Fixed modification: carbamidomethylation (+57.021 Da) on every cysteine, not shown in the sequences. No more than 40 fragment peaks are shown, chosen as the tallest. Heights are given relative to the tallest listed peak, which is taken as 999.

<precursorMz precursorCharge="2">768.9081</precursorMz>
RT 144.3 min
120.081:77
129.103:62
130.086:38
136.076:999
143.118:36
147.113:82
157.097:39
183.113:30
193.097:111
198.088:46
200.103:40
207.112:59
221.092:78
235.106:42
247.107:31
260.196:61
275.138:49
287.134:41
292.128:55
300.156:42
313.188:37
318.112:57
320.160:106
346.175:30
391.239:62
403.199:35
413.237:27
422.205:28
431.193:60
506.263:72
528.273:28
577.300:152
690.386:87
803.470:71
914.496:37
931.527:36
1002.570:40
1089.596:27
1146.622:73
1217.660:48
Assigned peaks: a2 129.10, y1-NH3 130.09, Y immonium 136.08, y1 147.11, b2 157.10, internal GY-CO 193.10, internal AQ 200.10, internal YA-CO 207.11, internal GY 221.09, internal YA 235.11, y2 260.20, internal SAQ 287.13, internal GYA 292.13, internal IAD 300.16, internal AQL 313.19, internal ADM 318.11, b3 320.16, y3 391.24, internal LIAD 413.24, internal IADM 431.19, y4 506.26, y5 577.30, y6 690.39, y7 803.47, y8-NH3 914.50, y8 931.53, y9 1002.57, y10 1089.60, y11 1146.62, y12 1217.66
Call: VGYAGSAQLIADMIK [confident]
Chemical formula: C68H113N17O21S; Theoretical neutral mass: 1535.8018 Da; Matched intensity: 88%; Measured neutral mass: 1535.802 Da; Residues the ladder does not order: V1-G2

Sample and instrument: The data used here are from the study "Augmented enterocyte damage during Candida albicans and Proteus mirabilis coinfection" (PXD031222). Organisms in this study: Candida albicans and Proteus mirabilis HI4320. Sample details: strain: HI4320; medium: KBM cell culture medium; treatment: none (unconditioned medium); time: 5 h. Proteolytic enzyme: trypsin. The instrument used was Q Exactive HF.